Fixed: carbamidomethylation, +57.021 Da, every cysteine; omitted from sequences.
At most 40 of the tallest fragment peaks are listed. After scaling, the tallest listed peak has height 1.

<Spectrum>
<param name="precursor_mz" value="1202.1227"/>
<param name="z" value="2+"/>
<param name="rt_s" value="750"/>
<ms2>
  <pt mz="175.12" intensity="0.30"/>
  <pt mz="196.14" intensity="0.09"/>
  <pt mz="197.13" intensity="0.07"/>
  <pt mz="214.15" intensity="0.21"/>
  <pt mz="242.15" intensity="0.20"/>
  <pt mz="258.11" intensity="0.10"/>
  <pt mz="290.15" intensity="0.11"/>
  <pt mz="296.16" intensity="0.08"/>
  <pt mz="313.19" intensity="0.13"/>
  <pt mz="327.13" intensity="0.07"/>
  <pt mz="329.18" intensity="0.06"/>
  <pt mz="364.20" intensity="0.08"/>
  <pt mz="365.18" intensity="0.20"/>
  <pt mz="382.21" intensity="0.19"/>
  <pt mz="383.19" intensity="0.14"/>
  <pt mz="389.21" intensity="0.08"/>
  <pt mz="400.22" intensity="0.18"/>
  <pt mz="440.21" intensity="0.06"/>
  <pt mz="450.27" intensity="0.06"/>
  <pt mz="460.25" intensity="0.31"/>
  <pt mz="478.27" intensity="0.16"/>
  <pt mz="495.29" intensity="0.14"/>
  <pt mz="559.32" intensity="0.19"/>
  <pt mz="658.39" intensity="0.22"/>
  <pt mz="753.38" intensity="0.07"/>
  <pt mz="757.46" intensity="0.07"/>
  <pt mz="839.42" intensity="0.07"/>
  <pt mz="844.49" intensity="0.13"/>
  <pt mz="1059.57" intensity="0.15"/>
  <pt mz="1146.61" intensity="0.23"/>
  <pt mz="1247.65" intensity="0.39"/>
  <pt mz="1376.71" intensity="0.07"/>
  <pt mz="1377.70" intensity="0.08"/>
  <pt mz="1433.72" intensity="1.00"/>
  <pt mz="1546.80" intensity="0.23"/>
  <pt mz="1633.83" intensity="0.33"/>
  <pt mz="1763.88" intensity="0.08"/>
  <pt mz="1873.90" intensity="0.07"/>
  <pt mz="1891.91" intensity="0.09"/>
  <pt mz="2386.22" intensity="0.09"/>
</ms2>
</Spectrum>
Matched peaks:
175.12: y1
290.15: y2
389.21: y3
460.25: y4
559.32: y5
658.39: y6
757.46: y7
844.49: y8
1059.57: y10
1146.61: y11
1247.65: y12
1376.71: y13
1433.72: y14
1546.80: y15
1633.83: y16
242.15: b2
313.19: b3
400.22: b4
1873.90: y18-NH3
296.16: b3-NH3
382.21: b4-H2O
383.19: b4-NH3
495.29: b5-H2O
753.38: b7-NH3
839.42: b8-H2O
214.15: a2
258.11: int QE
329.18: int SIQ
Likeliest peptide: QIASIQESIGETSSQSVVVAVDR, probability 99%
Modified residues: none | Formula: C100H171N29O39 | Monoisotopic mass: 2402.2289 Da | Mass error: +0.8 ppm | Bond coverage: 18 of 22 | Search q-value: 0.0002 | Measured neutral mass: 2402.231 Da

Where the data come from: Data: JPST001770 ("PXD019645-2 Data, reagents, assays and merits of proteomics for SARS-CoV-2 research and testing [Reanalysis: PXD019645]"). Digestion protease: trypsin. The data come from Orbitrap Fusion Lumos.